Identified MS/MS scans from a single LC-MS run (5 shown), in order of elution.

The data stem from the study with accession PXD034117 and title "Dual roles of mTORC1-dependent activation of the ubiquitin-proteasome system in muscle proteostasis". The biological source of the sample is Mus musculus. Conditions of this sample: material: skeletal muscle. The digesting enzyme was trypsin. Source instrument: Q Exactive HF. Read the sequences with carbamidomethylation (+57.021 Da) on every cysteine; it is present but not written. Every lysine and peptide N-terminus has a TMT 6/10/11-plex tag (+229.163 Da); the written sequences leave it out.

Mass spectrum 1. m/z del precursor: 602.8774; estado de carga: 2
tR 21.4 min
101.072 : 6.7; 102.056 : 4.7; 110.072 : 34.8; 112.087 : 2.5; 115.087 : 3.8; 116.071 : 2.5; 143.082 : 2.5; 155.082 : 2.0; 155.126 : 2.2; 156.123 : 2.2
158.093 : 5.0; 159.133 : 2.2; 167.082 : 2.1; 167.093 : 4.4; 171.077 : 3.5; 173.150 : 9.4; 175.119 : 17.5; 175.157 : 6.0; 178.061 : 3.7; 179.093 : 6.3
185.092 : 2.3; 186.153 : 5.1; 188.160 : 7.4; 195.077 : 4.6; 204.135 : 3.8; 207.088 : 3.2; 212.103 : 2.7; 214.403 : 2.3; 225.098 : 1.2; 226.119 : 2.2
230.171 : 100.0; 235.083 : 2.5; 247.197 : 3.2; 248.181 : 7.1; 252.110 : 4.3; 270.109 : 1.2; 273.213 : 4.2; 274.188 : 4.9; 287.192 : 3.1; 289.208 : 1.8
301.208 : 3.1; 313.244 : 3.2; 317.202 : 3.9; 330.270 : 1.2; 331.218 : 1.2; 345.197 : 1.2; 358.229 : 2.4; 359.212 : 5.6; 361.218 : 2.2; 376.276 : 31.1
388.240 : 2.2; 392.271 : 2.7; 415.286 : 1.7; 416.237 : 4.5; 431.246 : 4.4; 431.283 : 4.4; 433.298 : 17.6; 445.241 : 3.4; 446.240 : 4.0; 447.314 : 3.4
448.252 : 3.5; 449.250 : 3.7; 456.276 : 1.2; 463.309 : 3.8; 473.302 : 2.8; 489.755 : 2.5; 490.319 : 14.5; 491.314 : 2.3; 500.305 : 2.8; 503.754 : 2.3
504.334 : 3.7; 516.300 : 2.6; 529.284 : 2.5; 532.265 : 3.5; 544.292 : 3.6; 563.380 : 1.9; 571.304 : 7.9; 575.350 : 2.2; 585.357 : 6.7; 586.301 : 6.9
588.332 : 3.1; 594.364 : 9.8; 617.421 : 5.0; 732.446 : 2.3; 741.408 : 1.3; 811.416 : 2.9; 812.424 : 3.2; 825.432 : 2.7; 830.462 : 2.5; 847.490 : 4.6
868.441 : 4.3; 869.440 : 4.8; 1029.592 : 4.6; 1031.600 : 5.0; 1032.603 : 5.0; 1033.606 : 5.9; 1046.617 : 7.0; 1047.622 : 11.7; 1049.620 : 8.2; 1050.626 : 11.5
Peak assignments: 230.171 -> tag ion, 376.276 -> y(1), 594.364 -> precursor-NH3++, 571.304 -> b(3)-NH3, 617.421 -> y(4), 317.202 -> b(1), 504.334 -> y(3), 447.314 -> y(2), 588.332 -> b(3), 473.302 -> b(2), 112.087 -> imm(R-NH3), 732.446 -> y(5), 289.208 -> a(1), 741.408 -> b(5)-NH3, 456.276 -> b(2)-NH3
Possible sequences:
1. SRDIGAK, strong
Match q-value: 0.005 | Precursor neutral mass: 1203.740 Da

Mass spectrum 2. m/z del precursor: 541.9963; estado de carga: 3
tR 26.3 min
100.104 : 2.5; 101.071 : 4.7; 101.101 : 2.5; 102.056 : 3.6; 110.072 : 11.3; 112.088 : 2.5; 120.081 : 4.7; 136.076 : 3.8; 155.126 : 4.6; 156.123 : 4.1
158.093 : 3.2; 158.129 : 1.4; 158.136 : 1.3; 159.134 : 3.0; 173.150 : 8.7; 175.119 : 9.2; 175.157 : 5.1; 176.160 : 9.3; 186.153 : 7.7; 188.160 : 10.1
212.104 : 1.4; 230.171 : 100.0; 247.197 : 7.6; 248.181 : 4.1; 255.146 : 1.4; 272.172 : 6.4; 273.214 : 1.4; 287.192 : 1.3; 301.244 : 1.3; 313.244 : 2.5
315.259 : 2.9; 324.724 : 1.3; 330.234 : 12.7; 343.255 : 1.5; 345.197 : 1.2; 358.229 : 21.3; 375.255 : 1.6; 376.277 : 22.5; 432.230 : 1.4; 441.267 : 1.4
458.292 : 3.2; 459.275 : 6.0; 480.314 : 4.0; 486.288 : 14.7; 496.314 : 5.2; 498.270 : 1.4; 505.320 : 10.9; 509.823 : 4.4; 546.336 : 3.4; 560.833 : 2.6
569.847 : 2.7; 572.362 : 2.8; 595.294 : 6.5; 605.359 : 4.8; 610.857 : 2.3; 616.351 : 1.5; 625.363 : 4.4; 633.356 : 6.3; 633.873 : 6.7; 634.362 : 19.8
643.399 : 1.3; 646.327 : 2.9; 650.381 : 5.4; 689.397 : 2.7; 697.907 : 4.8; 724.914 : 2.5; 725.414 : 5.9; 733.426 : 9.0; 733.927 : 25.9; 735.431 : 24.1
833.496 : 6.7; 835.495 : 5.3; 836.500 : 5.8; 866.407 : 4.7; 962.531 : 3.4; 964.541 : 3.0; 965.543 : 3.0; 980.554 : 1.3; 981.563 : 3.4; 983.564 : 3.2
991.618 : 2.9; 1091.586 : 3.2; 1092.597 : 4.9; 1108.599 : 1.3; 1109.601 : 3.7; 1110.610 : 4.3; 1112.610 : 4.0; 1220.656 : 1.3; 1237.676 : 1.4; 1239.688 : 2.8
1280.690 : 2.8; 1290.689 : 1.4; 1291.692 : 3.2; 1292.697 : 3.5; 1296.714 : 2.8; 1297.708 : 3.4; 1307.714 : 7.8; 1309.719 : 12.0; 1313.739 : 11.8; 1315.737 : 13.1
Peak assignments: 230.171 -> tag ion, 376.277 -> y(1), 358.229 -> b(1), 634.362 -> y(3), 486.288 -> b(2), 330.234 -> a(1), 505.320 -> y(2), 633.873 -> y(6)++, 633.356 -> b(3), 496.314 -> y(4)++, 605.359 -> a(3), 101.071 -> imm(Q), 120.081 -> imm(F), 625.363 -> y(6)-NH3++, 102.056 -> imm(E), 458.292 -> a(2), 991.618 -> y(4), 569.847 -> y(5)++, 616.351 -> y(3)-H2O
Possible sequences:
1. QQFKEEK, very strong
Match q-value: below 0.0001 | Precursor neutral mass: 1622.967 Da

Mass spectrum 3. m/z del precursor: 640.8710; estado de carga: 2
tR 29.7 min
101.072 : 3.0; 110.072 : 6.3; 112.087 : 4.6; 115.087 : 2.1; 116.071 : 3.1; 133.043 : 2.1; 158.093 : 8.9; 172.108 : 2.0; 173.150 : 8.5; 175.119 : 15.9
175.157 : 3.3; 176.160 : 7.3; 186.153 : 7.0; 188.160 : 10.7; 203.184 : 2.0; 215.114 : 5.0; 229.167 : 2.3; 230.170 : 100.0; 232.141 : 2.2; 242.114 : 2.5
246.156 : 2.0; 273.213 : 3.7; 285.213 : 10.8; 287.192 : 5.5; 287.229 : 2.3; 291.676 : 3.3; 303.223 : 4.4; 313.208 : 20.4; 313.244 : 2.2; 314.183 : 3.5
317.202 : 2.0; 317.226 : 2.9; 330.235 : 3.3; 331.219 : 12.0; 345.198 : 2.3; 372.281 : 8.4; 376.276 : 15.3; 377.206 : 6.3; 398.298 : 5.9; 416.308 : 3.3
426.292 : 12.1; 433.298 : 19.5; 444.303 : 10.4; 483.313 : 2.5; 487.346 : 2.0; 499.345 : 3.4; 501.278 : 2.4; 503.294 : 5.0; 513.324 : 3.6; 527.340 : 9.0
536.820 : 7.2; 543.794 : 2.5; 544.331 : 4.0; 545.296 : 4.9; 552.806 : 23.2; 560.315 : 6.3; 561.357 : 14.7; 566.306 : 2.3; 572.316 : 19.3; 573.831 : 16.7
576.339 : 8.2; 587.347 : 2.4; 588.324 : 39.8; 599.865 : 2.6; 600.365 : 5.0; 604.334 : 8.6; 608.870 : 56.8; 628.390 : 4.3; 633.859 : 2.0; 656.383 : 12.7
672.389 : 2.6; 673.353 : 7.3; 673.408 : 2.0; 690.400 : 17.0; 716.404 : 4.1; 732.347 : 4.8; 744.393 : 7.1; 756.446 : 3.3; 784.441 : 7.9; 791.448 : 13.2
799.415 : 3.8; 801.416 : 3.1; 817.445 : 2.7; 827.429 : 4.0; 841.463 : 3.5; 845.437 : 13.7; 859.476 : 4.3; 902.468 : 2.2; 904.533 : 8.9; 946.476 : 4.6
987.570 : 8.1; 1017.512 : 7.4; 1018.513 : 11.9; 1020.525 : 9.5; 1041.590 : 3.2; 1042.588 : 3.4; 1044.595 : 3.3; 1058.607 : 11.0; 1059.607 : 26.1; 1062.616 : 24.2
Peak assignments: 230.170 -> tag ion, 608.870 -> precursor-CH4SO++, 433.298 -> y(2), 690.400 -> y(4), 376.276 -> y(1), 561.357 -> y(3), 791.448 -> y(5), 656.383 -> b(4)-CH4SO, 426.292 -> b(2)-CH4SO, 527.340 -> b(3)-CH4SO, 904.533 -> y(6), 784.441 -> b(5)-CH4SO, 377.206 -> b(1), 544.331 -> y(3)-NH3, 841.463 -> b(6)-CH4SO, 101.072 -> imm(Q), 672.389 -> y(4)-H2O
Possible sequences:
1. M(ox)LTEQGK, strong
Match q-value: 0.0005 | Precursor neutral mass: 1279.727 Da

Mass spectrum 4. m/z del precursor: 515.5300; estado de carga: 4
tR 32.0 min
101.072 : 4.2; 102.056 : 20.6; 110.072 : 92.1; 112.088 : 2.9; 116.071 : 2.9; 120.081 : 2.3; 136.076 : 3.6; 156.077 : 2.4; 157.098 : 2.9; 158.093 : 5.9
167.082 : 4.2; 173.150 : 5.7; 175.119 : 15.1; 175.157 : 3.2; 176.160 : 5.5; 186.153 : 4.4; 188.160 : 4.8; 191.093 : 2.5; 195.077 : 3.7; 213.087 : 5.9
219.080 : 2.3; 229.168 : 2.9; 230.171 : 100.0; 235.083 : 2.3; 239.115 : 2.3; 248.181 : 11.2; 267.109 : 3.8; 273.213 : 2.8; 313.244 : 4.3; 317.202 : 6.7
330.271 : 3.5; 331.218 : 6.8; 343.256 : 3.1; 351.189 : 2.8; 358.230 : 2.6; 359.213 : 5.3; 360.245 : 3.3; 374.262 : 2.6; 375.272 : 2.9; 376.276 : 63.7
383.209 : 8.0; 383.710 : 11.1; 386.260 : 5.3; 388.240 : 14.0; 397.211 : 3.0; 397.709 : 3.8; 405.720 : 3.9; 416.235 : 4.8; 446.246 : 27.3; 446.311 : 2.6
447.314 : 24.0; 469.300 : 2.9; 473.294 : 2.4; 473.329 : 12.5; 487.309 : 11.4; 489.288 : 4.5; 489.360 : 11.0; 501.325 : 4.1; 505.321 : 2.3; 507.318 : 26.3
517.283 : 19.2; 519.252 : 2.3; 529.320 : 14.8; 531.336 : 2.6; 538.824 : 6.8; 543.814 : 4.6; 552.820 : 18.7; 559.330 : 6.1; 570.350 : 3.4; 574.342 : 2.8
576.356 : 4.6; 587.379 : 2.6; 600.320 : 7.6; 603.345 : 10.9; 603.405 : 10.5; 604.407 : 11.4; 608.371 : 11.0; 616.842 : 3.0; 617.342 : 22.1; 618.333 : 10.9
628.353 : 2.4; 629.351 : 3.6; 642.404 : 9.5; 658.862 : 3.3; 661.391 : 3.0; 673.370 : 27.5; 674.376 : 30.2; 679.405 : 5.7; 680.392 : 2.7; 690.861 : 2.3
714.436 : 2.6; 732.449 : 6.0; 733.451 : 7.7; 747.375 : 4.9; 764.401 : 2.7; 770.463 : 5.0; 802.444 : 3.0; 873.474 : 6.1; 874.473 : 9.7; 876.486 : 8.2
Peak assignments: 230.171 -> tag ion, 376.276 -> y(1), 507.318 -> y(2), 617.342 -> b(7)++, 102.056 -> imm(E), 517.283 -> b(3), 552.820 -> b(6)++, 388.240 -> b(2), 608.371 -> y(3), 618.333 -> b(4), 600.320 -> b(4)-H2O, 317.202 -> b(1), 679.405 -> y(4), 747.375 -> b(5), 543.814 -> b(6)-H2O++, 489.288 -> a(3), 360.245 -> a(2), 661.391 -> y(4)-H2O, 690.861 -> b(8)++
Possible sequences:
1. SAETEKEM(ox)ATMK, strong
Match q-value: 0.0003 | Precursor neutral mass: 2058.091 Da
Looks chimeric with: TDLNHENLK (3+), giving 446.246 -> b(2), 489.360 -> y(2), 559.330 -> b(3), 603.405 -> y(3), 673.370 -> b(4), 732.449 -> y(4)

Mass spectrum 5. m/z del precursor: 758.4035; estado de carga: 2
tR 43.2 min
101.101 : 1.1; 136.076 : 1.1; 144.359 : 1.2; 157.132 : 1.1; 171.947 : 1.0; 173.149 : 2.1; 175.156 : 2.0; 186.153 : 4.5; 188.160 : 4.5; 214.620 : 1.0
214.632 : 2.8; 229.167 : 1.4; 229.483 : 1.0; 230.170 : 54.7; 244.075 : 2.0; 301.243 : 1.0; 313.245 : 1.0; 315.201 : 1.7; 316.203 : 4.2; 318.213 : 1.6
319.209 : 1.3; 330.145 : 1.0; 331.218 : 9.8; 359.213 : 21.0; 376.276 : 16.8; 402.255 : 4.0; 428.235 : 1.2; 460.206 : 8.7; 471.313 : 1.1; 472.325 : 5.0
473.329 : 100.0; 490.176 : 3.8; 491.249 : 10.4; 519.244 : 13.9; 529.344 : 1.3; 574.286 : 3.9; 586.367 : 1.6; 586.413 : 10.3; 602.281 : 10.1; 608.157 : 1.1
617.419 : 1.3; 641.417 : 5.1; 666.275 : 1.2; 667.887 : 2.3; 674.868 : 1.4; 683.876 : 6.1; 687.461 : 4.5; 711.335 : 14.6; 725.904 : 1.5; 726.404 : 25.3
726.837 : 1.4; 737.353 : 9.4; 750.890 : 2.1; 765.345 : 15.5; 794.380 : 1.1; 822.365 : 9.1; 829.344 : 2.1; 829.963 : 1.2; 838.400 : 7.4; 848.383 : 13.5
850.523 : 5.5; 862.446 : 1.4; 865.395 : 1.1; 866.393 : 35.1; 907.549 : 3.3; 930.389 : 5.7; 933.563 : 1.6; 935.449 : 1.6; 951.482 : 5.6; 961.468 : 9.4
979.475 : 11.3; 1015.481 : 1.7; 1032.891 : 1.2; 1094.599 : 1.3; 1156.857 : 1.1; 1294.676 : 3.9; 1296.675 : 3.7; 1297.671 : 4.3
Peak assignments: 473.329 -> y(2), 230.170 -> tag ion, 866.393 -> b(5)-CH4SO, 726.404 -> precursor-CH4SO++, 359.213 -> b(1), 376.276 -> y(1), 765.345 -> b(4)-CH4SO, 519.244 -> b(2), 979.475 -> b(6)-CH4SO, 491.249 -> a(2), 586.413 -> y(3), 602.281 -> b(3)-CH4SO, 331.218 -> a(1), 930.389 -> b(5), 850.523 -> y(5), 687.461 -> y(4), 829.344 -> b(4), 933.563 -> y(6)-CH4SO, 666.275 -> b(3), 136.076 -> imm(Y)
Possible sequences:
1. ECM(ox)YTIPK, very strong
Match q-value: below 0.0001 | Precursor neutral mass: 1514.792 Da